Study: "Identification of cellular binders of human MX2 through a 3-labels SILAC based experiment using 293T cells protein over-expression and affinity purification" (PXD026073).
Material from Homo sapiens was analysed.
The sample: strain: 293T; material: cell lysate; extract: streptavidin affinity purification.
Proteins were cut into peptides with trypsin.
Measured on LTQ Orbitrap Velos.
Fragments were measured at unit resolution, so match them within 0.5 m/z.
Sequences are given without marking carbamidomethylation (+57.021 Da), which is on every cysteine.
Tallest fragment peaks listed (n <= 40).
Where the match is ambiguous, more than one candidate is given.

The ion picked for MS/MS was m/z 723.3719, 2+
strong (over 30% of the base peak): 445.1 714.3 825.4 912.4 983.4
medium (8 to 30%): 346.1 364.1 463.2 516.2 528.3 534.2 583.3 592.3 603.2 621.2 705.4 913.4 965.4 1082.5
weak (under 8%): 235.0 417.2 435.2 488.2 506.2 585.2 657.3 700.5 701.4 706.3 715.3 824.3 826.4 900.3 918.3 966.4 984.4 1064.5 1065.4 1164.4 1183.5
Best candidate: DFTVASPAEFVTR[Label:13C(6)]
Certainty: 99%
Modified residues: a heavy SILAC label on R13; Theoretical neutral mass: 1444.7294 Da; Precursor error: -0.1 ppm; Matched intensity: 92%; Bond coverage: 9 of 12; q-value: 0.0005; Precursor neutral mass: 1444.729 Da; Order not shown by the fragments: D1-F2, P7-A8, T12-R13
Fragment matches: 528.3 (y4); 657.3 (y5); 825.4 (y7); 912.4 (y8); 983.4 (y9); 1082.5 (y10); 1183.5 (y11); 592.3 (y11^2); 364.1 (b3); 463.2 (b4); 534.2 (b5); 621.2 (b6); 918.3 (b9); 1065.4 (b10); 1164.4 (b11); 965.4 (y9-H2O); 1064.5 (y10-H2O); 583.3 (y11-H2O^2); 346.1 (b3-H2O); 445.1 (b4-H2O); 516.2 (b5-H2O); 603.2 (b6-H2O); 900.3 (b9-H2O); 235.0 (a2); 435.2 (a4); 506.2 (a5); 714.3 (prec-H2O^2); 826.4 (y7 iso1); 913.4 (y8 iso1); 984.4 (y9 iso1)